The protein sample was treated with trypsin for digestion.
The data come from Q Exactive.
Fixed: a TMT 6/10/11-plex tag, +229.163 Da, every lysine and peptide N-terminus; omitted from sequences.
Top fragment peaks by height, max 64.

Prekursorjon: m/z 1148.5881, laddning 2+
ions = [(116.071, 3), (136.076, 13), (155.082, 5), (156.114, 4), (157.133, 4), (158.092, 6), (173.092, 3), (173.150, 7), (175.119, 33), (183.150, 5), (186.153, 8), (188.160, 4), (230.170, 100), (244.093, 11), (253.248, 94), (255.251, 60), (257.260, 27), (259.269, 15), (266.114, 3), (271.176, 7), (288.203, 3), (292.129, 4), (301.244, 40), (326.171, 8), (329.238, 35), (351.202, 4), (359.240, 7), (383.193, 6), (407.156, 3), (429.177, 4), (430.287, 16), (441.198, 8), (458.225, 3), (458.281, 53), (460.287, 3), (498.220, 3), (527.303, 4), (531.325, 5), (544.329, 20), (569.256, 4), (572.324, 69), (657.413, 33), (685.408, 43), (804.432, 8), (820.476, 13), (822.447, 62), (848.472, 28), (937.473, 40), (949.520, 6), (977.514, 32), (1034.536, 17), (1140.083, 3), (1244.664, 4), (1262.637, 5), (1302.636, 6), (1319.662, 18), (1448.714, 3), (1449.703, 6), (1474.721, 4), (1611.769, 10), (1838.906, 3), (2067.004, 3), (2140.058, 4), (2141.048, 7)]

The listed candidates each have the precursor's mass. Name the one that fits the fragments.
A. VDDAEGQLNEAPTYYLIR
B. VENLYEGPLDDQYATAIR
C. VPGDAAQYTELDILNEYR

The answer is B, VENLYEGPLDDQYATAIR. Matching the b and y ions to the spectrum gives 3 for A, 21 for B and 2 for C.

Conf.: almost certain
Assigned peaks: tag ion (230.170); b3 (572.324); y7 (822.447); b2 (458.281); b4 (685.408); y8 (937.473); a1 (301.244); b1 (329.238); y1 (175.119); a4 (657.413); b6 (977.514); b5 (848.472); a3 (544.329); y12 (1319.662); b7 (1034.536); a2 (430.287); immonium Y (136.076); a5 (820.476); int EN (244.093); y14 (1611.769); y7-H2O (804.432); int PLDD (441.198); int PLD (326.171); y2-NH3 (271.176); y3 (359.240); y1-NH3 (158.092); a6 (949.520); int GPLD (383.193); y12-NH3 (1302.636); y5 (531.325); int GP (155.082); y11 (1262.637); b9 (1244.664); b11 (1474.721); int PLDDQ (569.256); int QY (292.129); y2 (288.203); y13 (1448.714); int AT (173.092); y4 (460.287); precursor-NH3(2+) (1140.083); y16 (1838.906); int DQY (407.156)